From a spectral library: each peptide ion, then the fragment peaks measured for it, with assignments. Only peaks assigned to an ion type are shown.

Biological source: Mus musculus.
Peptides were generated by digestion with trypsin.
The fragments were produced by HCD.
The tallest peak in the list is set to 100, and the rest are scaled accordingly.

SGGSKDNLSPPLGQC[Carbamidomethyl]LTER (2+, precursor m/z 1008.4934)
175.119 5 (y1) | 216.134 3 (int(SK)) | 289.115 2 (b4) | 304.162 1 (y2)
343.162 1 (int(DNL)) | 399.200 1 (b5-H2O) | 405.210 3 (y3) | 417.210 3 (b5)
430.193 1 (int(DNLS)) | 471.257 1 (int(KDNL)) | 514.226 5 (b6-H2O) | 518.294 2 (y4)
532.237 8 (b6) | 585.801 4 (y10 2+) | 629.253 1 (b7-NH3) | 646.280 6 (b7)
678.324 4 (y5) | 731.369 5 (a8) | 741.353 3 (b8-H2O) | 742.336 3 (b8-NH3)
759.364 13 (b8) | 800.390 1 (y14 2+) | 806.384 2 (y6) | 818.403 2 (a9)
828.386 7 (b9-H2O) | 829.370 5 (b9-NH3) | 846.396 20 (b9) | 863.405 9 (y7)
864.442 2 (y15 2+) | 936.469 1 (y17 2+) | 943.448 2 (b10) | 976.488 2 (y8)
999.490 5 (parent-H2O 2+) | 999.986 10 (parent-NH3 2+) | 1073.542 12 (y9) | 1152.585 2 (y10-H2O)
1170.594 100 (y10) | 1239.614 1 (y11-H2O) | 1257.628 39 (y11) | 1370.711 7 (y12)
1484.755 8 (y13) | 1599.782 9 (y14)
ID confidence: 99%

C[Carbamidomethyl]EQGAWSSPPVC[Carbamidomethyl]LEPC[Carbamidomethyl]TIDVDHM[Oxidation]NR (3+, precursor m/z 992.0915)
101.071 11 (immonium Q) | 133.043 25 (a1) | 157.097 5 (int(SP-CO)) | 159.092 12 (immonium W)
175.119 5 (y1) | 185.092 4 (int(SP)) | 186.087 6 (int(QG)) | 230.096 4 (int(PC[Carbamidomethyl]-CO))
246.127 4 (int(C[Carbamidomethyl]L-CO)) | 257.124 10 (int(QGA)) | 258.091 6 (int(PC[Carbamidomethyl])) | 262.086 17 (a2)
274.122 5 (int(C[Carbamidomethyl]L)) | 289.162 5 (y2) | 290.081 29 (b2) | 294.181 15 (int(PPV))
357.159 5 (int(PVC[Carbamidomethyl])) | 359.139 4 (int(PC[Carbamidomethyl]T)) | 400.129 6 (b3-H2O) | 403.165 8 (int(C[Carbamidomethyl]LE))
418.139 26 (b3) | 436.197 5 (y3) | 454.212 11 (int(PPVC[Carbamidomethyl])) | 458.134 6 (b4-NH3)
475.160 12 (b4) | 509.259 14 (y4-CH4SO) | 518.203 9 (a5) | 528.187 5 (b5-H2O)
529.168 5 (b5-NH3) | 546.198 19 (b5) | 567.296 9 (int(PPVC[Carbamidomethyl]L)) | 573.257 30 (y4)
587.249 4 (int(PC[Carbamidomethyl]TID)) | 599.289 6 (int(PVC[Carbamidomethyl]LE)) | 624.285 3 (y5-CH4SO) | 655.299 7 (y11-CH4SO 2+)
687.301 32 (y11 2+) | 688.286 13 (y5) | 696.339 40 (int(PPVC[Carbamidomethyl]LE)) | 704.283 6 (a6)
723.353 7 (y6-CH4SO) | 732.278 13 (b6) | 742.817 4 (y12-H2O 2+) | 787.353 17 (y6)
819.311 6 (b7) | 838.381 7 (y7-CH4SO) | 888.323 7 (b8-H2O) | 902.379 17 (y7)
906.342 8 (b8) | 954.440 4 (y16-CH4SO 2+) | 986.442 7 (y16 2+) | 1002.968 50 (y17-CH4SO 2+)
1015.464 7 (y8) | 1025.963 6 (y17-H2O 2+) | 1026.459 12 (y17-NH3 2+) | 1034.967 100 (y17 2+)
1046.486 3 (y18-CH4SO 2+) | 1052.513 4 (y9-CH4SO) | 1078.482 10 (y18 2+) | 1116.510 9 (y9)
1121.998 7 (y19 2+) | 1215.036 6 (y20 2+) | 1279.068 4 (y22 2+) | 1309.597 35 (y11-CH4SO)
1356.572 4 (y11-NH3) | 1373.595 67 (y11) | 1438.639 6 (y12-CH4SO) | 1502.638 10 (y12)
1615.722 6 (y13) | 1775.752 6 (y14) | 1971.885 4 (y16)
ID confidence: 99%

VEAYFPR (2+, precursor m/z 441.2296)
102.055 13 (immonium E) | 112.087 2 (immonium R-NH3) | 120.081 11 (immonium F) | 136.076 10 (immonium Y)
158.093 1 (y1-NH3) | 173.092 2 (int(EA-CO)) | 175.119 8 (y1) | 201.088 2 (int(EA))
201.124 61 (a2) | 207.113 4 (int(AY-CO)) | 229.119 38 (b2) | 235.108 4 (int(AY))
255.146 25 (y2-NH3) | 272.173 19 (y2) | 283.145 2 (y4-NH3 2+) | 300.157 4 (b3)
346.141 2 (int(EAY-H2O)) | 364.151 2 (int(EAY)) | 382.177 1 (int(AYF)) | 402.215 7 (y3-NH3)
419.242 16 (y3) | 582.305 24 (y4) | 653.342 100 (y5) | 764.375 7 (y6-H2O)
782.386 46 (y6)
ID confidence: 99%

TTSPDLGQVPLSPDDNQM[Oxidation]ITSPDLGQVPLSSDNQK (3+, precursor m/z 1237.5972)
101.071 2 (immonium Q) | 147.113 2 (y1) | 298.176 5 (int(PLS)) | 299.171 2 (int(LGQ))
300.119 5 (int(SPD)) | 326.170 6 (int(PDL)) | 383.192 3 (int(PDLG)) | 389.213 5 (y3)
398.239 2 (int(LGQV)) | 413.203 3 (int(SPDL)) | 504.241 3 (y4) | 510.255 2 (int(PLSPD))
511.250 12 (int(PDLGQ)) | 570.215 3 (int(PDDNQ)) | 591.273 9 (y5) | 597.287 4 (b6-H2O)
610.318 14 (int(PDLGQV)) | 615.297 4 (b6) | 625.282 4 (int(PLSPDD)) | 678.304 16 (y6)
717.252 2 (int(PDDNQM[Oxidation])) | 749.380 4 (y14 2+) | 749.882 4 (y14 2+ M+1) | 782.366 6 (b8-H2O)
791.391 2 (y7) | 800.378 7 (b8) | 870.436 5 (y8-H2O) | 871.411 7 (y8-NH3)
881.435 13 (b9-H2O) | 888.441 100 (y8) | 899.445 23 (b9) | 987.508 16 (y9)
1109.578 3 (b11) | 1172.587 11 (y11) | 1196.614 4 (b12) | 1285.677 4 (y12)
1398.160 2 (y26-NH3 2+) | 1479.743 2 (y14-H2O) | 1497.752 18 (y14) | 1584.793 6 (y15)
1685.829 5 (y16)
ID confidence: 99%